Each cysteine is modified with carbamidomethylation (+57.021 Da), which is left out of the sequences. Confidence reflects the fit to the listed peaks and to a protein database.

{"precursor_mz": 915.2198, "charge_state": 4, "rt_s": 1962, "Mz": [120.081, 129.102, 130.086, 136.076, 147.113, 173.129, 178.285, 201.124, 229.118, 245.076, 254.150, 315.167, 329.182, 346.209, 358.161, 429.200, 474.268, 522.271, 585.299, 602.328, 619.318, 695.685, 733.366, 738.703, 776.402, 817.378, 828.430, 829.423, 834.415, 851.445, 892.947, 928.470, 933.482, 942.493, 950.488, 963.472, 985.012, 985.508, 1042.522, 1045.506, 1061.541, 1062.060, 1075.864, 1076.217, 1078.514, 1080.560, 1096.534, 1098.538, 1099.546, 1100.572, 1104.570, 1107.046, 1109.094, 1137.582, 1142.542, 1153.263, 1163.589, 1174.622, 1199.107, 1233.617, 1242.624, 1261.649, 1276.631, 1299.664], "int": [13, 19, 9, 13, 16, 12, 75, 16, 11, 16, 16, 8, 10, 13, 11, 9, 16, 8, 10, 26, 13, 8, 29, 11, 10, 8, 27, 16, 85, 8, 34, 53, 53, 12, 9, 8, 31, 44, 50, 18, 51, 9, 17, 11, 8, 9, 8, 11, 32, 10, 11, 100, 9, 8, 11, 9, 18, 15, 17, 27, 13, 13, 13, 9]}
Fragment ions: y1 at 147.113, y3 at 346.209, y4 at 474.268, y5 at 602.328, y6 at 733.366, y7 at 834.415, y8 at 933.482, y9 at 1061.541, y10 at 1174.622, y11 at 1261.649, b3 at 315.167, b14^2+ at 828.430, b15^2+ at 892.947, b16^2+ at 928.470, b16^3+ at 619.318, b17^2+ at 985.012, b18^2+ at 1042.522, b19^2+ at 1107.046, b20^2+ at 1163.589, b21^2+ at 1199.107, b22^2+ at 1242.624, y1-H2O at 129.102, y1-NH3 at 130.086, y3-NH3 at 329.182, y5-NH3 at 585.299, y9-H2O^2+ at 522.271, b19-NH3^2+ at 1098.538, b22-H2O^2+ at 1233.617, int. SL-CO at 173.129, int. SL at 201.124, int. ID at 229.118, int. DE at 245.076, int. LDE at 358.161, int. EALD at 429.200, b17^2+ 13C at 985.508
Peptide matches:
- NSLKIDNLDVNRCIEALDELASLQVTMQQAQK	high, 99%
Modifications: only the fixed ones; Chemical formula: C153H261N45O54S2; Intensity explained: 69%; Bonds covered: 18 of 31; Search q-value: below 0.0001; Stretches of unproven order: N1-L3, K4-I14, A30-Q31

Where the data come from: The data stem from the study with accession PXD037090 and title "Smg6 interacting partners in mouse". The origin of the sample is Mus musculus. Recorded for this sample: material: chromatoid body from testis; genotype: control (Smg6 floxed, Ngn3-Cre negative); extract: DDX4 immunoprecipitation (chromatoid body isolation). Protease for the digest: trypsin. Run on LTQ Orbitrap Elite, fragmented with HCD.